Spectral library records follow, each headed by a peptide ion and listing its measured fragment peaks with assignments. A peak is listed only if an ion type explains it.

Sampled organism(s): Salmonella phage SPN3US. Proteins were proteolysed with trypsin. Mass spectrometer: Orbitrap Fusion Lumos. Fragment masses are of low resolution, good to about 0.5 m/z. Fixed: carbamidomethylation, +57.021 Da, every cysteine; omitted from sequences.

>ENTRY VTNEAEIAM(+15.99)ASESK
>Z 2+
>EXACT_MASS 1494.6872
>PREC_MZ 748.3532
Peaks
521.35 | 100 y5
981.53 | 100 y9
216.18 | 94 y2-H2O
345.34 | 93 y3-H2O
201.20 | 91 b2
1052.63 | 88 y10
852.49 | 85 y8
426.35 | 77 b4-H2O
173.20 | 73 a2
668.41 | 73 y6
416.28 | 72 a4
Chance of being right: 0.99

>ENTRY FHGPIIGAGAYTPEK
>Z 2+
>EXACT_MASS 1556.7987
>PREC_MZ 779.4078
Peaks
285.12 | 100 b2
373.17 | 62 y3
342.08 | 36 b3
147.12 | 35 y1
136.12 | 34 imm Y
257.09 | 32 a2
110.01 | 32 imm H
893.31 | 23 y9
276.13 | 20 y2
637.28 | 17 y5
1273.51 | 16 y13
456.19 | 15 y4-H2O
474.29 | 14 y4
552.19 | 11 b5
Chance of being right: 0.99

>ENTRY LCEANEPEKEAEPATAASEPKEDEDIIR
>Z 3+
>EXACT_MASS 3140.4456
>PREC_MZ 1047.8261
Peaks
943.35 | 100 b8
175.21 | 32 y1
1114.49 | 27 y9
944.40 | 25 b8 13C
401.25 | 24 y3
274.17 | 23 b2
645.26 | 21 y5
717.11 | 17 b6
760.40 | 16 y6
270.13 | 16 y2-H2O
403.23 | 16 b3
474.21 | 13 b4
636.33 | 13 b11^2+
787.35 | 12 y14^2+
Chance of being right: 0.99

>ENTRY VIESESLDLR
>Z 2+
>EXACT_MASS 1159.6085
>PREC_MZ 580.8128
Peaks
185.14 | 100 a2
948.51 | 94 y8
288.26 | 50 y2
819.48 | 46 y7
213.23 | 35 b2
603.39 | 22 y5
930.44 | 15 y8-H2O
732.41 | 13 y6
949.47 | 11 y8 13C
175.18 | 9 y1
403.24 | 8 y3
1061.53 | 7 y9
516.38 | 6 y4
820.49 | 5 y7 13C
342.20 | 4 b3
157.13 | 4 y1-H2O
931.34 | 4 y8-H2O 13C
Chance of being right: 0.99

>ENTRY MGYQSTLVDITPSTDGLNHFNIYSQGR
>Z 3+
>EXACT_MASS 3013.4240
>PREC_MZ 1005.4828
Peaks
903.56 | 100 y16^2+
136.02 | 80 imm Y
610.21 | 39 y5
447.17 | 37 y4
984.39 | 36 y8
954.13 | 35 y17^2+
352.11 | 30 b3
837.31 | 28 y7
175.07 | 23 y1
429.21 | 23 y4-H2O
1121.37 | 22 y9
284.16 | 21 b5^2+
480.16 | 21 b4
703.41 | 19 y12^2+
985.43 | 17 y8 13C
232.15 | 15 y2
120.08 | 15 imm F
Chance of being right: 0.99